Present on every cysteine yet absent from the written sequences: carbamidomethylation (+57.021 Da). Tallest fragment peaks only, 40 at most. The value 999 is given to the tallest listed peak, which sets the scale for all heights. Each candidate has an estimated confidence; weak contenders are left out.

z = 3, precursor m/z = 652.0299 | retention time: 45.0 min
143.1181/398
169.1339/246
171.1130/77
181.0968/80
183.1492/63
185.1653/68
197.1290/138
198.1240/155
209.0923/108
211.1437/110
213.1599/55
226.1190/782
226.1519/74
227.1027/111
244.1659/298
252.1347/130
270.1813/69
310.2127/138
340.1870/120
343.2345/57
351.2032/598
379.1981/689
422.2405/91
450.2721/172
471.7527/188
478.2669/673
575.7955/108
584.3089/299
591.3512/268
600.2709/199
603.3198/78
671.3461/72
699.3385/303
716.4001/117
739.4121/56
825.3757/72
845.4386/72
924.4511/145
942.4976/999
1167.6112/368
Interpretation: (pyro)-QPAVVLPVPQPEIMEVPK
Probability correct: 99%
Formula: C91H148N20O25S; Mass error: +1.7 ppm; Neutral mass: 1953.068 Da; Order taken from the database: Q1-P2, A3-V4, P7-V8, P9-Q10, M14-E15, P17-K18
Assigned peaks: 942.50 (y8), 226.12 (internal-PQ), 379.20 (b4), 478.27 (b5), 351.20 (a4), 143.12 (internal-AV-CO), 1167.61 (y10), 699.34 (internal-PEIMEV), 584.31 (y10 2+), 244.17 (y2), 591.35 (b6), 169.13 (internal-PV-CO), 600.27 (internal-PEIME), 471.75 (y8 2+), 450.27 (a5), 198.12 (internal-PQ-CO), 310.21 (internal-VLP), 197.13 (internal-PV), 252.13 (a3), 340.19 (internal-PEI), 716.40 (y6), 227.10 (internal-PE), 211.14 (internal-LP), 209.09 (b2), 575.80 (y10-NH3 2+), 422.24 (internal-PVPQ), 181.10 (a2), 603.32 (y5), 171.11 (internal-AV), 845.44 (y7), 270.18 (internal-AVV), 185.17 (internal-VL-CO), 183.15 (internal-LP-CO), 343.23 (y3), 213.16 (internal-VL)

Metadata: Source species: Homo sapiens. Experimental condition: material: breast milk. Fragmented using HCD.